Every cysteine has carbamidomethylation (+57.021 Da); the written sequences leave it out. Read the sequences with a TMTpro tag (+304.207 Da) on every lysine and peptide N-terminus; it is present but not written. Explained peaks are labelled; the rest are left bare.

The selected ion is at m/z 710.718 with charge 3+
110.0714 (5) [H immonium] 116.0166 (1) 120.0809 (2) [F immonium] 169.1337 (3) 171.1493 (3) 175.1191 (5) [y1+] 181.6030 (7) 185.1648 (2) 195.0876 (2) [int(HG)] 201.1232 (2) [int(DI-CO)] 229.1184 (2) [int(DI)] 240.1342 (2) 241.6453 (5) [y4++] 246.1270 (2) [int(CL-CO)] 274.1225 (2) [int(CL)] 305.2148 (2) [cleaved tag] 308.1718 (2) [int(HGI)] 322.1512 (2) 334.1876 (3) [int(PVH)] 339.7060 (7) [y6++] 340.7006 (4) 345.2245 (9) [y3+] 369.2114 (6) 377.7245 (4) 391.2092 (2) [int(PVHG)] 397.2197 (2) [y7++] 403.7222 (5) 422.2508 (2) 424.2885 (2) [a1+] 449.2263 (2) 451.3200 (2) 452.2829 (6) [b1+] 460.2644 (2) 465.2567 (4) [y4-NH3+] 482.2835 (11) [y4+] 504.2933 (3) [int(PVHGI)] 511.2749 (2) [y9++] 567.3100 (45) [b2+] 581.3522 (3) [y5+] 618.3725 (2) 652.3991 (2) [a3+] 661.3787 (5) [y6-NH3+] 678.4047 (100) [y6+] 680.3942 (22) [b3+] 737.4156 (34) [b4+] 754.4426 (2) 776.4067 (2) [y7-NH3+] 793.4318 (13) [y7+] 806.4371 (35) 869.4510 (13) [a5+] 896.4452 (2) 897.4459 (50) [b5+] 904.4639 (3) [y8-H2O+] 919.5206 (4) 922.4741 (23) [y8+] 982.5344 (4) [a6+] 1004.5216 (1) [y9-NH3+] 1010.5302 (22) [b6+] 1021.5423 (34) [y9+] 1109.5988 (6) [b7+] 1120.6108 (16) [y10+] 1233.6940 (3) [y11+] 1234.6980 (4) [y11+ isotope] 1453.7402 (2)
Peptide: FDIGCLVVEDPVHGIR - 99%
Chemical formula: C89[13C]7H153N23[15N]2O27S
Calculated monoisotopic mass: 2129.1264 Da
Share of listed intensity explained: 84%
Cleavages seen: 14 of 15
Source protein: Protein PRRC1 (Prrc1, Q3UPH1)
Taxon: Mus musculus
Precursor neutral mass: 2129.132 Da
Peptide ends: one end was not made by the enzyme

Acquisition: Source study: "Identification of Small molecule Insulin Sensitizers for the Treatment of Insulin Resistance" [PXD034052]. Sample species: Mus musculus. Reduction, alkylation, SP3 cleanup, trypsin/Lys-C digestion, TMTpro-16plex labelling, pooling, basic pH reverse-phase fractionation (24 fractions, 12 analysed), stage-tip desalting, LC-MS/MS on Orbitrap Eclipse. Recorded for this sample: multiplex: pooled TMTpro-16plex channels of mixed experimental conditions. Cleavage enzyme: trypsin. Instrument and fragmentation method: Orbitrap Eclipse, HCD.